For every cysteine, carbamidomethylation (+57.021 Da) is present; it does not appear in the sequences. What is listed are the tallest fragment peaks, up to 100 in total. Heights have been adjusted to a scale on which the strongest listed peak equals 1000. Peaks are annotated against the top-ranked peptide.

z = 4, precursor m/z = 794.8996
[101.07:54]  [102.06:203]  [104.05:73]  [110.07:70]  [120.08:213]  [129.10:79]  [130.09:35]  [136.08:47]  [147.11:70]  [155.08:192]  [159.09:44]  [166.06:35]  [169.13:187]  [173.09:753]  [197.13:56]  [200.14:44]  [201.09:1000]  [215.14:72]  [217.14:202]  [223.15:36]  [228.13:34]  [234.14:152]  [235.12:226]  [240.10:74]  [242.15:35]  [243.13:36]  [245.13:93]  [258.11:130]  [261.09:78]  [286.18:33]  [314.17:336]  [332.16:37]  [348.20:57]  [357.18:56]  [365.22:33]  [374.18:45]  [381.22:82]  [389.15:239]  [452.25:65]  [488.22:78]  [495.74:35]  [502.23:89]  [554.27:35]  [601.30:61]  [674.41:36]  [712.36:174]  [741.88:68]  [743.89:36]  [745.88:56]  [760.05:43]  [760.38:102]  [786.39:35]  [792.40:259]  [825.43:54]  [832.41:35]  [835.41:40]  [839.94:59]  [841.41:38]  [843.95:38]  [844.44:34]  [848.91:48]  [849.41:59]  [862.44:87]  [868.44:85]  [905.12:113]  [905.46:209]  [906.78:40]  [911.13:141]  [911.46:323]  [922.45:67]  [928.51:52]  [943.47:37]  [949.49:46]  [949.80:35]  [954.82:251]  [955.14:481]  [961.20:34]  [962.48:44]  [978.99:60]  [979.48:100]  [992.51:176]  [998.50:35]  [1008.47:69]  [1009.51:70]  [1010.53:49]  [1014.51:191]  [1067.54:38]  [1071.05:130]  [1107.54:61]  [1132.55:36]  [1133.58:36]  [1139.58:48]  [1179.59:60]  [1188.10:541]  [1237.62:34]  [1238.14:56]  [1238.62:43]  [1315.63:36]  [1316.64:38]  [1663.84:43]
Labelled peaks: 147.11 -> y1 +K; 234.14 -> y2 +S; 381.22 -> y3 +F; 452.25 -> y4 +A; 712.36 -> y6 +PY; 848.91 -> y14^2; 922.45 -> y15^2 +F; 978.99 -> y16^2 +L; 1014.51 -> y17^2 +A; 1071.05 -> y18^2 +I; 1139.58 -> y19^2 +H; 760.05 -> y19^3; 1188.10 -> y20^2 +P; 792.40 -> y20^3; 1237.62 -> y21^2 +V; 825.43 -> y21^3; 911.13 -> y23^3 +EQ; 954.82 -> y24^3 +M; 992.51 -> y25^3 +L; 201.09 -> b2 +AE; 314.17 -> b3 +L; 1132.55 -> b19^2; 129.10 -> y1-18; 130.09 -> y1-17; 760.38 -> y13-17^2; 1179.59 -> y20-17^2; 601.30 -> b11-18^2; 173.09 -> a2; 286.18 -> a3; 169.13 -> int. VP-28; 197.13 -> int. VP; 200.14 -> int. QV-28; 215.14 -> int. EL-28; 217.14 -> int. LM-28; 228.13 -> int. QV; 235.12 -> int. PH; 240.10 -> int. EQ-18; 243.13 -> int. EL; 245.13 -> int. LM; 258.11 -> int. EQ; 261.09 -> int. ME; 332.16 -> int. PYA; 348.20 -> int. PHI; 357.18 -> int. EQV; 374.18 -> int. ELM; 389.15 -> int. MEQ; 488.22 -> int. MEQV; 502.23 -> int. LMEQ; 101.07 -> Q immonium; 102.06 -> E immonium; 104.05 -> M immonium; 110.07 -> H immonium; 120.08 -> F immonium; 136.08 -> Y immonium; 849.41 -> y14^2 M+1; 911.46 -> y23^3 M+1; 955.14 -> y24^3 M+1
First choice: AELMEQVPHIALFCQENRPSIPYAFSK as its M+1 isotope
Confidence: 90%
Share of listed intensity explained: 78%; Backbone bonds with an ion: 17 of 26; Species: Homo sapiens; Stretches of unproven order: A1-E2, E5-Q6, C14-P19, S20-I21, P22-Y23

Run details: Biological source: Homo sapiens. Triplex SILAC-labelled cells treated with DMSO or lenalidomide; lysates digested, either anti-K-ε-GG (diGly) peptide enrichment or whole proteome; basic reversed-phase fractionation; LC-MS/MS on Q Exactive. The sample: extract: whole proteome; method: triplex SILAC (light/medium/heavy), basic reversed-phase fractionation, Q Exactive; silac mix: light DMSO, medium lenalidomide 1 uM, heavy lenalidomide 10 uM; fraction: 01. Enzymatic digestion was performed using trypsin. How were the ions fragmented? By HCD.